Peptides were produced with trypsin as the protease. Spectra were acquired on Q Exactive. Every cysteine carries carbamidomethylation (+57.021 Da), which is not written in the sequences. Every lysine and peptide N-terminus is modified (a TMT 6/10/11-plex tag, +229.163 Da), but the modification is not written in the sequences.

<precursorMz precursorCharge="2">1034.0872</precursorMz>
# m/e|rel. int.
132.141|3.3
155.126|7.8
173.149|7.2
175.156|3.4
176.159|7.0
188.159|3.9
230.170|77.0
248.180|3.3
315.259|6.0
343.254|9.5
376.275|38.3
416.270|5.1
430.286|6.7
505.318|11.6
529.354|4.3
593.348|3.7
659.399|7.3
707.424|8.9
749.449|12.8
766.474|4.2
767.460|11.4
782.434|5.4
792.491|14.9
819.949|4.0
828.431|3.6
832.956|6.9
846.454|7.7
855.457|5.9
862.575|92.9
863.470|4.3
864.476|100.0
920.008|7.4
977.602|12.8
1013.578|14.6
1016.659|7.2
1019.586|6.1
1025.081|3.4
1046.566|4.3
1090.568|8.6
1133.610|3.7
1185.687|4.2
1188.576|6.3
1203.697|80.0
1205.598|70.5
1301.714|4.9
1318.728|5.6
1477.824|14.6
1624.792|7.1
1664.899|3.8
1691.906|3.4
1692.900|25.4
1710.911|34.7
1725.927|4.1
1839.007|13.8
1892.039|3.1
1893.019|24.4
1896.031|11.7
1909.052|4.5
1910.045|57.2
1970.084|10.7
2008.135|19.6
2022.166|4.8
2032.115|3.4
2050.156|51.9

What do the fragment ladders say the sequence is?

The precursor's neutral mass is 2066.160 Da, given m/z 1034.0872 and charge 2+.

The y ions, taken from the C-terminus, build up from water plus a proton (19.018):
y1 376.275: +357.257 = K(+229.16)
y2 505.318: +129.043 = E
y3 862.575: +357.257 = K(+229.16)
y4 977.602: +115.027 = D
y6 1203.697: +226.095 = a gap that may be E + P (this step gives no order)
y7 1318.728: +115.031 = D
From the final y ion to the full peptide (MH+): 748.44 = residues not identified by this step

b ions, from the N-terminus, starting at a proton (1.007):
b1 343.254: +342.247 = L/I with the terminal +229.16
b2 430.286: +87.032 = S
b3 593.348: +163.062 = Y
b4 749.449: +156.101 = R
b5 864.476: +115.027 = D
b7 1090.568: +226.092 = a gap that may be E + P (this step gives no order)
b8 1205.598: +115.030 = D
b10 1691.906: +486.308 = a gap that may be E + K(+229.16) (this step gives no order)
(MH+ - H2O) less the final b ion: 357.25 = K(+229.16)

Result: LSYRD(226.092 Da)DKEK, incomplete where a mass is shown. L stands for leucine or isoleucine, which have the same mass.

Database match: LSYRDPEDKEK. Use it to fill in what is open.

PE weighs 226.095, for the gap of 226.092.
Calculated mass 2066.162 Da; observed 2066.160 Da.

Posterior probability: 0.99
Explained peaks: 864.476 is b5, 862.575 is y3, 1203.697 is y6, 230.170 is tag ion, 1205.598 is b8, 376.275 is y1, 977.602 is y4, 749.449 is b4, 505.318 is y2, 343.254 is b1, 1090.568 is b7, 846.454 is b10^2, 430.286 is b2, 1188.576 is b8-NH3, 315.259 is a1, 1318.728 is y7, 1185.687 is y6-H2O, 593.348 is b3, 828.431 is int PEDKE, 1691.906 is b10, 1025.081 is p-H2O^2